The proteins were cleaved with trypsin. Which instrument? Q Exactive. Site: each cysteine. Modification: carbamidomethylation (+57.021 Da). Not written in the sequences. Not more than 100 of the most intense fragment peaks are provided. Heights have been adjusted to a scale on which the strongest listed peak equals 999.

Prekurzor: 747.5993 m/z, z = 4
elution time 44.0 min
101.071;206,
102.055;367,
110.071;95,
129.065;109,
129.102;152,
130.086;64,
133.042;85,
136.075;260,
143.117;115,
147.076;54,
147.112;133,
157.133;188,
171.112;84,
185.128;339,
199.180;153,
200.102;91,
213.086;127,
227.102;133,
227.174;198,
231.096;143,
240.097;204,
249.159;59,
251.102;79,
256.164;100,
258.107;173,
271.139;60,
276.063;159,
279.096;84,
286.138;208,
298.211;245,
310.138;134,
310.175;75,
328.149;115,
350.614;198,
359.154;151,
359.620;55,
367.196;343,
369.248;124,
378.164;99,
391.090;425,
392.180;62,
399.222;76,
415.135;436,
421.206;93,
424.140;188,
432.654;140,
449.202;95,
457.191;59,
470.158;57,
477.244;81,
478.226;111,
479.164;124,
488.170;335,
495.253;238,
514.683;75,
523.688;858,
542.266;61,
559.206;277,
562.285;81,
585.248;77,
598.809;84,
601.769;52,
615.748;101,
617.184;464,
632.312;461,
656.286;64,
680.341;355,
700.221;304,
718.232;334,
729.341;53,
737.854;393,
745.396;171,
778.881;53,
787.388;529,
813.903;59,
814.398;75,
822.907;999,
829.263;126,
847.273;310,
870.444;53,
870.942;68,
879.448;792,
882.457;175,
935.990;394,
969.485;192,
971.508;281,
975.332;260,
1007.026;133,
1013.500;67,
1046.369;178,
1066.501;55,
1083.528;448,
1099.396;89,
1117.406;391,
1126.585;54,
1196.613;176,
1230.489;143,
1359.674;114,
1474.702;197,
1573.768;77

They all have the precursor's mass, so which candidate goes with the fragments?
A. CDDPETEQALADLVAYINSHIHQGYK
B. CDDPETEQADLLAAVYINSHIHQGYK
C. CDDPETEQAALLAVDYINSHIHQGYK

Candidate C, CDDPETEQAALLAVDYINSHIHQGYK. Looking at matched b and y ions, we get 25 for A, 23 for B and 32 for C.

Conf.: secure
Ion assignments:
- y1+, 147.112
- y2+, 310.175
- y3+, 367.196
- y4+, 495.253
- y5+, 632.312
- y6+, 745.396
- y7+, 882.457
- y8+, 969.485
- y9+, 1083.528
- y9++, 542.266
- y10+, 1196.613
- y10++, 598.809
- y11+, 1359.674
- y11++, 680.341
- y12+, 1474.702
- y12++, 737.854
- y13+, 1573.768
- y13++, 787.388
- y14++, 822.907
- y15++, 879.448
- y16++, 935.990
- y17++, 971.508
- y18++, 1007.026
- b2+, 276.063
- b3+, 391.090
- b5+, 617.184
- b6+, 718.232
- b7+, 847.273
- b8+, 975.332
- b9+, 1046.369
- b10+, 1117.406
- b11+, 1230.489
- y1-H2O+, 129.102
- y1-NH3+, 130.086
- y2-NH3++, 147.076
- y4-H2O+, 477.244
- y4-NH3+, 478.226
- y9-NH3+, 1066.501
- y12-NH3++, 729.341
- y13-NH3++, 778.881
- y14-H2O++, 813.903
- y14-NH3++, 814.398
- y15-H2O++, 870.444
- y15-NH3++, 870.942
- b6-H2O+, 700.221
- b7-H2O+, 829.263
- b10-H2O+, 1099.396
- a1+, 133.042
- AV-CO internal, 143.117
- AL-CO internal, 157.133
- AV internal, 171.112
- AL internal, 185.128
- LL-CO internal, 199.180
- QA internal, 200.102
- DP internal, 213.086
- PE internal, 227.102
- LL internal, 227.174
- ET internal, 231.096
- EQ-H2O internal, 240.097
- DY-CO internal, 251.102
- AAL internal, 256.164
- EQ internal, 258.107
- QAA internal, 271.139
- DY internal, 279.096
- AVD internal, 286.138
- ALL internal, 298.211
- PET-H2O internal, 310.138
- PET internal, 328.149
- TEQ internal, 359.154
- AALL internal, 369.248
- VDY internal, 378.164
- DYI internal, 392.180
- LAVD internal, 399.222
- AVDY internal, 449.202
- PETE internal, 457.191
- PETEQ internal, 585.248
- PETEQA internal, 656.286
- imm Q, 101.071
- imm E, 102.055
- imm H, 110.071
- imm Y, 136.075